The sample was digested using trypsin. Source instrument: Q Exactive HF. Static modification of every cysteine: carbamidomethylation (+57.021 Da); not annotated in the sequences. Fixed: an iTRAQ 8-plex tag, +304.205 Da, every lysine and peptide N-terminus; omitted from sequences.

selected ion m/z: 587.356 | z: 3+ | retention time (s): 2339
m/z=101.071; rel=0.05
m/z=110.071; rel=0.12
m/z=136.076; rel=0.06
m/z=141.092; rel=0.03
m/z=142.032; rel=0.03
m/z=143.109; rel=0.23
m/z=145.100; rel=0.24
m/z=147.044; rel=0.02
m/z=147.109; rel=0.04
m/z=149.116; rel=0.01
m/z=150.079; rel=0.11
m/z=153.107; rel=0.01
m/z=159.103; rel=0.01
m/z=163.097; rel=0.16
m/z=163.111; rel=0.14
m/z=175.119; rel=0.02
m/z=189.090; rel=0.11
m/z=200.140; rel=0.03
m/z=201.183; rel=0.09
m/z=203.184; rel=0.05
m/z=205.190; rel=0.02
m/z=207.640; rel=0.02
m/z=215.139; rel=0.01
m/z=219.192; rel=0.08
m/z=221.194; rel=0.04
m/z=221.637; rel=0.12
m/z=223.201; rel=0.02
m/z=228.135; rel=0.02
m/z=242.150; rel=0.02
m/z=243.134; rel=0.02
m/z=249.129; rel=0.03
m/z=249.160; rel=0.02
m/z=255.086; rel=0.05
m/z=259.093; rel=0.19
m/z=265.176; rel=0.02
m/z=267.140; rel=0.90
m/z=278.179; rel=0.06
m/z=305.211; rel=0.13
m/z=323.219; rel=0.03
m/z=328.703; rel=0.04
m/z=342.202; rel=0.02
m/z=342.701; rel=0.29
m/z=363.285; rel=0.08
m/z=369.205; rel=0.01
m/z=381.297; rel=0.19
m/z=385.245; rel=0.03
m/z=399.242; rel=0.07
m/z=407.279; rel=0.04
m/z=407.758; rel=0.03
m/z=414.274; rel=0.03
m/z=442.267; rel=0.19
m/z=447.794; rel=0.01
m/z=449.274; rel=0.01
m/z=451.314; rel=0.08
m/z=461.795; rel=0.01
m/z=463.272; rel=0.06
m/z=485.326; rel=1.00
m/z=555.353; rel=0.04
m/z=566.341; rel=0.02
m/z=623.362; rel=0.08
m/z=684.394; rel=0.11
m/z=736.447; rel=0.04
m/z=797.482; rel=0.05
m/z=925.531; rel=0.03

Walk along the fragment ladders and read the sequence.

The precursor ion (m/z 587.356, charge 3+) has a neutral mass of 1759.046 Da.

In the y series, reading runs from the C-terminus and begins at water plus a proton (19.018):
y1 451.314: +432.296 = K(+304.21)
y2 566.341: +115.027 = D
y3 623.362: +57.021 = G
y4 736.447: +113.085 = L/I
Between the last y ion and the whole peptide (MH+): 1023.61 = a stretch that the mass alone does not identify

From a start of one proton (1.007), the b ions read from the N-terminal end:
b1 442.267: +441.260 = H with the terminal +304.21
b2 555.353: +113.086 = L/I
b3 684.394: +129.041 = E
b4 797.482: +113.088 = L/I
b5 925.531: +128.049 = Q

b 925.531 plus y 736.447 differs from the neutral mass plus two protons by 99.08 = V

With a calculated mass of 1759.045 Da, HIEIQVLGDK is the matched peptide. Caveat: nothing in these steps tells L from I.

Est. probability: 0.99
Matched peaks: 101.071 is Q immonium; 110.071 is H immonium; 221.637 is b1 2+; 278.179 is b2 2+; 305.211 is tag ion; 342.701 is b3 2+; 399.242 is b4 2+; 414.274 is a1; 442.267 is b1; 451.314 is y1; 463.272 is b5 2+; 555.353 is b2; 566.341 is y2; 623.362 is y3; 684.394 is b3; 736.447 is y4; 797.482 is b4; 925.531 is b5